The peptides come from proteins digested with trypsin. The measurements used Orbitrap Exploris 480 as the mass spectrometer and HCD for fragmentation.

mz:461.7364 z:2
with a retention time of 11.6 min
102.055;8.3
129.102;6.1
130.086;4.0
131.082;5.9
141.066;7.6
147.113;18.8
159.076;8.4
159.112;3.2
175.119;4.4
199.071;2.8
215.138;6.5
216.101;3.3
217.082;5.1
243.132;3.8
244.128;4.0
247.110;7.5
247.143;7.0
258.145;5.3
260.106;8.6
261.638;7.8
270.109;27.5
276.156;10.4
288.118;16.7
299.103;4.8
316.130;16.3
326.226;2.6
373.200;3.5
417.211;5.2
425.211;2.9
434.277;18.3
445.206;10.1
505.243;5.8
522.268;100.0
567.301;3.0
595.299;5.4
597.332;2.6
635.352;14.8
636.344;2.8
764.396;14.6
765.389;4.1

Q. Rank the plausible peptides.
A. ASEIPSYR
Certainty: 0.99

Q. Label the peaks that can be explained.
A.
* 102.055 = E immonium
* 131.082 = a2
* 141.066 = b2-H2O
* 159.076 = b2
* 175.119 = y1
* 199.071 = internal-SE-H2O
* 215.138 = internal-EI-CO
* 217.082 = internal-SE
* 243.132 = internal-EI
* 261.638 = y4^2
* 270.109 = b3-H2O
* 288.118 = b3
* 417.211 = y7-H2O^2
* 425.211 = y3
* 505.243 = y4-NH3
* 522.268 = y4
* 635.352 = y5
* 764.396 = y6

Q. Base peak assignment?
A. m/z 522.268 represents y4, namely the last 4 residues (PSYR), charge 1+.

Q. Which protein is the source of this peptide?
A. Elongation factor G (SAMN02745219_00901, A0A1M6DGA6, Desulfofundulus thermosubterraneus), residues 200 to 207.

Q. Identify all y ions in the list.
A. y1, y3, y4, y5 and y6.

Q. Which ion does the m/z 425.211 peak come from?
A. m/z 425.211 is assigned as y3, that is, the last 3 residues (SYR), charge 1+.